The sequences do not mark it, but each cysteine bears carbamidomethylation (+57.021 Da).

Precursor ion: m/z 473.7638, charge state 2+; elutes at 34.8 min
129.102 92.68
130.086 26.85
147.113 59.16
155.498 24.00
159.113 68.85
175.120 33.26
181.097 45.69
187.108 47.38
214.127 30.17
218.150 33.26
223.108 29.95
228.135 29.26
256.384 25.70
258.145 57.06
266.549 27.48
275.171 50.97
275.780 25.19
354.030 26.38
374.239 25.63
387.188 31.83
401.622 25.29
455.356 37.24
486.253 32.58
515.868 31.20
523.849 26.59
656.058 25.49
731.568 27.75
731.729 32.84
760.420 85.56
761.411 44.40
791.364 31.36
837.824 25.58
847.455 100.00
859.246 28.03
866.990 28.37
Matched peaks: 129.102 is y1-H2O+ | 130.086 is y1-NH3+ | 147.113 is y1+ | 159.113 is a2+ | 187.108 is b2+ | 258.145 is b3+ | 387.188 is b4+ | 486.253 is b5+ | 760.420 is y7+ | 847.455 is y8+
Interpretation: VSAEVQSVK
Reliability: 90%
Could also be: VSGSELVQK, 5%
Another sequence also explains some of the peaks.
Modifications: none | Precursor error: -0.1 ppm | Bond coverage: 6 of 8 | Taxon: Mus musculus | Order not fixed by the main ion series: Q6-V8

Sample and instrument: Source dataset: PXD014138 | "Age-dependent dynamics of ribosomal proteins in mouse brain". The biological material was derived from Mus musculus. Sample details: strain: CD-1 IGS. Digested with trypsin. Data acquired on Orbitrap Fusion.